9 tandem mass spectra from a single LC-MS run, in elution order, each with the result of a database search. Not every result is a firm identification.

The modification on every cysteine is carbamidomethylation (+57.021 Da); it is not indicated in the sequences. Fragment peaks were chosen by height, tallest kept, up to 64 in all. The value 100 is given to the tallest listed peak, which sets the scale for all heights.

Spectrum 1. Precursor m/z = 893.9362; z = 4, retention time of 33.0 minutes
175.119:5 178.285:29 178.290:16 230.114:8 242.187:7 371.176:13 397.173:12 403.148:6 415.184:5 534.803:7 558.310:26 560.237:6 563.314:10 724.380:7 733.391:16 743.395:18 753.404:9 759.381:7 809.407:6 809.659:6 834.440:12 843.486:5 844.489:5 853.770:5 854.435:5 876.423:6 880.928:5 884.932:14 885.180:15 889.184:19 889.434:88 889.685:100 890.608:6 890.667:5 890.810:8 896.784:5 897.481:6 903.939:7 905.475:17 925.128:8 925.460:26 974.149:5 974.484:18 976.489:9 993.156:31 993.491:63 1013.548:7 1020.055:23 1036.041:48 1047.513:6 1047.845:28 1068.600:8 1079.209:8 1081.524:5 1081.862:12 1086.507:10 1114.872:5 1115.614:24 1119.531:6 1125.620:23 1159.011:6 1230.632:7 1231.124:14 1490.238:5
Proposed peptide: QTTTYGFSEDADVRVEDYQQIGPQGHFTLLR selected as M+1
Probability correct: 90%
PTMs: none
Elemental formula: C157H235N43O53
Calculated monoisotopic mass: 3570.7015 Da
Species: Escherichia coli
Peak labels:
prec-17^4+ 13C: 889.685
prec-17^4+: 889.434
y26^3+ 13C: 993.491
y26^3+: 993.156
y27^3+ 13C: 1047.845
y24^3+ 13C: 925.460
y10: 1125.620
prec-18^4+: 889.184
y25^3+ 13C: 974.484
y10^2+: 563.314
y24^3+: 925.128
y9: 1068.600
b2: 230.114
y9^2+: 534.803
b20-17^2+: 1159.011
int. SEDA: 403.148
y27^3+: 1047.513
y29^3+: 1114.872
b4-17: 415.184
y7 13C: 844.489
y7: 843.486
y25^3+: 974.149
y1: 175.119

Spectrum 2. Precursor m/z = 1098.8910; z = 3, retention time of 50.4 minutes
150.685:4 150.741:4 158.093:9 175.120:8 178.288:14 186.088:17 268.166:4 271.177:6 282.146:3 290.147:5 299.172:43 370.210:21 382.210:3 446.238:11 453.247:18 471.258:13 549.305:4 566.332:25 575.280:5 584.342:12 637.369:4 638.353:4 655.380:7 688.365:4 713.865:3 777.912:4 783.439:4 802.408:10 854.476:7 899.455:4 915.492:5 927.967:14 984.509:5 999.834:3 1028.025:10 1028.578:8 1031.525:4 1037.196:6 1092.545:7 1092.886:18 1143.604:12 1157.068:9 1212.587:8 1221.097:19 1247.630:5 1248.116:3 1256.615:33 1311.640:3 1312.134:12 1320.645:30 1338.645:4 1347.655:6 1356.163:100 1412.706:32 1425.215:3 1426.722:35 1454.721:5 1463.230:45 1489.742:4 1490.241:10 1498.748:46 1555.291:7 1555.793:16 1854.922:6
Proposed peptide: no peptide assigned

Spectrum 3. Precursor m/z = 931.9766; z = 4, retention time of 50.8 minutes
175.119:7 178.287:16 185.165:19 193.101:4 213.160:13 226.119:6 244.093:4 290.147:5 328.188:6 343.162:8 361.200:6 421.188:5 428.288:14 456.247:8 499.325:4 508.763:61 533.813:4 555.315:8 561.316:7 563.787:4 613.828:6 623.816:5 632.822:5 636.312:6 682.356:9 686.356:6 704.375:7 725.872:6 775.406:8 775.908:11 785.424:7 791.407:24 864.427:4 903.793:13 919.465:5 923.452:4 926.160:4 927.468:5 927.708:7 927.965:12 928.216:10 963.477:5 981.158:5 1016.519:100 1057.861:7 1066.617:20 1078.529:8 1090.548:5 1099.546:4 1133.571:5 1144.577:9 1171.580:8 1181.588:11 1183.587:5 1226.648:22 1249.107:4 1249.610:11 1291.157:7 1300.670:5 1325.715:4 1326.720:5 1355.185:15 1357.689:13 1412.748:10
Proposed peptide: unknown

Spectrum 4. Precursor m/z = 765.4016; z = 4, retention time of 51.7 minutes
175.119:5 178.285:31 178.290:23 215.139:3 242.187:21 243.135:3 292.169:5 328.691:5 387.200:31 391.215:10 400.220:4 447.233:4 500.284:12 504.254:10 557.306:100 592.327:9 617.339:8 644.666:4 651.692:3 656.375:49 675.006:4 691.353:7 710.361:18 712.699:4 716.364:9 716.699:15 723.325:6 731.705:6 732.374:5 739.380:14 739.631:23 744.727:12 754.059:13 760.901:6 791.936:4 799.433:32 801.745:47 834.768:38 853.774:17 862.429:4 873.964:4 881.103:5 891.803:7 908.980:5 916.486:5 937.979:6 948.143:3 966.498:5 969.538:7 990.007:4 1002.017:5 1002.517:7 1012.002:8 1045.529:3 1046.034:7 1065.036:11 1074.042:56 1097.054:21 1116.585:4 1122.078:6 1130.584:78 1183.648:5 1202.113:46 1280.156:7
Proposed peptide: TPVMDALWANRPHTLIDASGLE[+14.0157]VGLPDR
Probability correct: 40%
Peak labels:
y5: 557.306
b21^2+: 1130.584
b20^2+: 1074.042
y6: 656.375
b22^3+: 801.745
b22^2+: 1202.113
b23^3+: 834.768
y7: 799.433
y3: 387.200
b7-18: 710.361
b24^3+: 853.774
b20^3+ 13C: 716.699
b21^3+: 754.059
y4: 500.284
b20-18^2+: 1065.036
y7-18^2+: 391.215
b20^3+: 716.364
b18^2+ 13C: 1002.517
b19^2+ 13C: 1046.034
b24^2+: 1280.156
y9: 969.538
prec-18^4+: 760.901
b21-17^2+: 1122.078
b16^2+: 908.980
b18^2+: 1002.017
b17^2+: 966.498
y6^2+: 328.691
y1: 175.119
b17^3+: 644.666
y7^2+: 400.220
int. TL: 215.139
b19^2+: 1045.529
int. E[+14.0157]V: 243.135

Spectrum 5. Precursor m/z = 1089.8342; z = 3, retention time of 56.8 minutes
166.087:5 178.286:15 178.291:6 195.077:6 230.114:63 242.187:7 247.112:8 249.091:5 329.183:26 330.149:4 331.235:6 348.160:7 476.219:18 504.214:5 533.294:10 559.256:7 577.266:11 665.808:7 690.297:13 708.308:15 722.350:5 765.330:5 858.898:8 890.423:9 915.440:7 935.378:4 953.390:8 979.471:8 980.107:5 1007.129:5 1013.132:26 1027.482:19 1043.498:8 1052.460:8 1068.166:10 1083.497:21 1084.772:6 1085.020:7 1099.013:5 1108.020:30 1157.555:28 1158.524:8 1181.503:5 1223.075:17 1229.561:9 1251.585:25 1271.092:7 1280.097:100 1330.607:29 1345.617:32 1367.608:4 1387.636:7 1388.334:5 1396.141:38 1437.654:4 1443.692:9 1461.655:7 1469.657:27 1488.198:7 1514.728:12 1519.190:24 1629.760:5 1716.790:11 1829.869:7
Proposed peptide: TQVM[+15.9949]TMGGMVEQQLSDAITAMHNQDSDLAK selected as M+1
Probability correct: 99%
PTMs: oxidation on M4
Elemental formula: C132H220N38O50S4
Calculated monoisotopic mass: 3265.4723 Da
Species: Escherichia coli
Peak labels:
y24^2+: 1280.097
b2: 230.114
y26^2+: 1396.141
y25^2+: 1345.617
y20^2+: 1108.020
y12: 1330.607
y21^2+: 1157.555
y27^2+: 1469.657
y28^3+: 1013.132
b3: 329.183
y23^2+: 1251.585
y28^2+: 1519.190
prec-18^3+: 1083.497
y9: 1027.482
b4: 476.219
y22^2+: 1223.075
b6: 708.308
b6-18: 690.297
y14: 1514.728
b5: 577.266
y16: 1716.790
y5: 533.294
prec-64^3+: 1068.166
y11: 1229.561
y8: 890.423
y13: 1443.692
y16^2+: 858.898
y10: 1158.524
b9: 953.390
y18^2+: 979.471
int. VM[+15.9949]: 247.112
y19^2+: 1043.498
b10: 1052.460
y12^2+: 665.808
y17^2+: 915.440
y26-17^2+: 1387.636
int. VM[+15.9949]T: 348.160
y24-18^2+: 1271.092
y17: 1829.869
b5-18: 559.256
y3: 331.235
b7: 765.330
y20-18^2+: 1099.013
y27^3+: 980.107
y15: 1629.760
y13^2+: 722.350
b11: 1181.503
int. M[+15.9949]T: 249.091
int. VM[+15.9949]T-18: 330.149
b25^2+: 1367.608
y27-64^2+: 1437.654
b9-18: 935.378

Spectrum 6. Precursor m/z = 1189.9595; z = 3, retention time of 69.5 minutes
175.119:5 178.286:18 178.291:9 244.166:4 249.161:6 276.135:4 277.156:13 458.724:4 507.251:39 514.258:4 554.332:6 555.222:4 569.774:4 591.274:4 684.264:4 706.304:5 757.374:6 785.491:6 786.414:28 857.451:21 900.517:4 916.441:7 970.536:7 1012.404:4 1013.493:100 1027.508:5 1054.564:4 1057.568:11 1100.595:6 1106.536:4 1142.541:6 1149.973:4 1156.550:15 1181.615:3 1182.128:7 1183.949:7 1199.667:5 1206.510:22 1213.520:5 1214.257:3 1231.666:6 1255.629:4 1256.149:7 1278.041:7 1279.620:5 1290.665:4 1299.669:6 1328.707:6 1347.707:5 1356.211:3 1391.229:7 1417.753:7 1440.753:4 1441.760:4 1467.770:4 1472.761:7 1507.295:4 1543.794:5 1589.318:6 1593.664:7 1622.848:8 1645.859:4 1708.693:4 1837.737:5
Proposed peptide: YIINETSDAVVVVDKLTYAGNLMSLAPVAQSER selected as M+1
Probability correct: 90%
PTMs: none
Elemental formula: C157H256N40O52S
Calculated monoisotopic mass: 3565.8338 Da
Species: Escherichia coli
Peak labels:
y7: 786.414
y8: 857.451
b2: 277.156
y10: 1057.568
y9: 970.536
prec-17^3+: 1183.949
b26^2+: 1391.229
y14: 1472.761
y30^2+: 1589.318
a2: 249.161
y15: 1543.794
y1: 175.119
y28^2+: 1467.770
b10: 1106.536
y31^2+: 1645.859

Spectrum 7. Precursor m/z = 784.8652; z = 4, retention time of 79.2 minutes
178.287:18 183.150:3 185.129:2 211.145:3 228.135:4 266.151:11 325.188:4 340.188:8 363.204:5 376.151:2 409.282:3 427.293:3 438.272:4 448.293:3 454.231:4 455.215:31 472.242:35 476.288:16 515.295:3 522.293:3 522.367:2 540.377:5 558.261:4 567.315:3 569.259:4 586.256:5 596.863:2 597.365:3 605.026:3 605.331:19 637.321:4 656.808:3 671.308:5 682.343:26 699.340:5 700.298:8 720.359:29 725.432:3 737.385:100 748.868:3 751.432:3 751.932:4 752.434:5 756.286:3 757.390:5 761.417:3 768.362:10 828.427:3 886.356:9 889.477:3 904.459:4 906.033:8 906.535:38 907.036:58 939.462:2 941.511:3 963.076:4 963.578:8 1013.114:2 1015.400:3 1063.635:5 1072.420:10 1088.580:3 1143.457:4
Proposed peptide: LAPVNFDALFMNYLQQQAGEGTEEHQDA
Probability correct: 90%
PTMs: none
Elemental formula: C137H202N36O47S
Calculated monoisotopic mass: 3135.4244 Da
Species: Escherichia coli
Peak labels:
y10: 1072.420
y8: 886.356
y13^2+: 700.298
b7: 757.390
y11: 1143.457
b8: 828.427
b10: 1088.580
b9: 941.511
y9: 1015.400
b2: 185.129

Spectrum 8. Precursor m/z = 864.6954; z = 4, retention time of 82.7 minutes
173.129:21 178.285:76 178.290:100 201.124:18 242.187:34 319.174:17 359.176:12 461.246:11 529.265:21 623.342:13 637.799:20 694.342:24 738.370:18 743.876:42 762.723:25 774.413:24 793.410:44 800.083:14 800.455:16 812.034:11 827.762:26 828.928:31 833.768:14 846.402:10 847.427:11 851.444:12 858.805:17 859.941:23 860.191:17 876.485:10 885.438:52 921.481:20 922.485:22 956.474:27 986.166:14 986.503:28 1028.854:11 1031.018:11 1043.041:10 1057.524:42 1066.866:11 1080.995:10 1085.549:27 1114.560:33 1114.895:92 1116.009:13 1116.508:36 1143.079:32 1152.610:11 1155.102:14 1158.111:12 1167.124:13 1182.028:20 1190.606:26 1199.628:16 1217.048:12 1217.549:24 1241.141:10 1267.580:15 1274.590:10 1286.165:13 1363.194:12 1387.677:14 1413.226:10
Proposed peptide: ISGLEMVGMLDPEHRPYIVFLTAFDEYAIK selected as M+1
Probability correct: 90%
PTMs: none
Elemental formula: C160H244N36O45S2
Calculated monoisotopic mass: 3453.7353 Da
Species: Escherichia coli
Peak labels:
y29^3+ 13C: 1114.895
y7: 885.438
y9: 1057.524
y2-18: 242.187
y29^3+: 1114.560
b20^2+: 1143.079
y28^3+: 1085.549
y8: 956.474
b21-18^2+: 1190.606
prec-18^4+: 859.941
a2: 173.129
y9^2+: 529.265
b2: 201.124
y6: 738.370
prec-17^4+: 860.191
b21^2+: 1199.628
b21^3+: 800.083
b22^3+: 833.768
y19^2+: 1155.102
y5: 623.342
y23^2+: 1363.194
y26^3+: 1028.854
b22-18^2+: 1241.141

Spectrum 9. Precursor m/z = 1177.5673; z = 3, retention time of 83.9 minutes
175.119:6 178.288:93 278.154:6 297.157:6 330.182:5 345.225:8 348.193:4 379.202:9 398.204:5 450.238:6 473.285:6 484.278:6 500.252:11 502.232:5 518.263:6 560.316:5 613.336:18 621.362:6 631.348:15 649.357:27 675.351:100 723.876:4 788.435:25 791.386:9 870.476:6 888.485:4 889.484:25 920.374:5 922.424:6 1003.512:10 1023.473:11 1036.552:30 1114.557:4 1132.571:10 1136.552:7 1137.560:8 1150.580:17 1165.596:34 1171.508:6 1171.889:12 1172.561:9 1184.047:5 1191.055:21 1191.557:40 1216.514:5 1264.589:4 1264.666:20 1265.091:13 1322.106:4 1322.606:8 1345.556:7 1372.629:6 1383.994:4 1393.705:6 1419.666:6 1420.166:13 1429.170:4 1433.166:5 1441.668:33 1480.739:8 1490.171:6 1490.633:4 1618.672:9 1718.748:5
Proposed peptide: FSLSTLPAADFPNLDDW[+31.9898]QSEVEFTLPQATMK
Probability correct: 80%
Peak labels:
y6: 675.351
y20^2+ 13C: 1191.557
y10: 1165.596
y25^2+: 1441.668
y9: 1036.552
b6: 649.357
y7: 788.435
y8: 889.484
y20^2+: 1191.055
y11: 1264.666
b11: 1150.580
b6-18: 631.348
y21^2+ 13C: 1265.091
prec-17^3+: 1171.889
b11-18: 1132.571
b10: 1003.512
y3: 379.202
y22^2+ 13C: 1322.606
y13: 1480.739
b5-18: 518.263
y12: 1393.705
y2: 278.154
b9-18: 870.476
y4: 450.238
int. PQA: 297.157
a6: 621.362
y25-17^2+: 1433.166
int. PQAT: 398.204
int. PAADF: 502.232
b3-18: 330.182
y21^2+: 1264.589
b9: 888.485
b3: 348.193
y22^2+: 1322.106

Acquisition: The biological material was derived from Escherichia coli. The study examines how the 30S ribosomal subunit is recruited to mRNAs by ribosomal protein bS1 and RNA polymerase, combining cryo-EM, single-molecule fluorescence and whole-cell cross-linking mass spectrometry. These runs are peptide size-exclusion fractions of one cross-linked E. coli sample enriched by RNA polymerase (RpoB) pull-down, each injected once or twice. Sample conditions: fraction: peptide SEC fraction 6. Enzyme used for proteolysis: trypsin. Fragmentation: HCD; instrument: Orbitrap Fusion Lumos.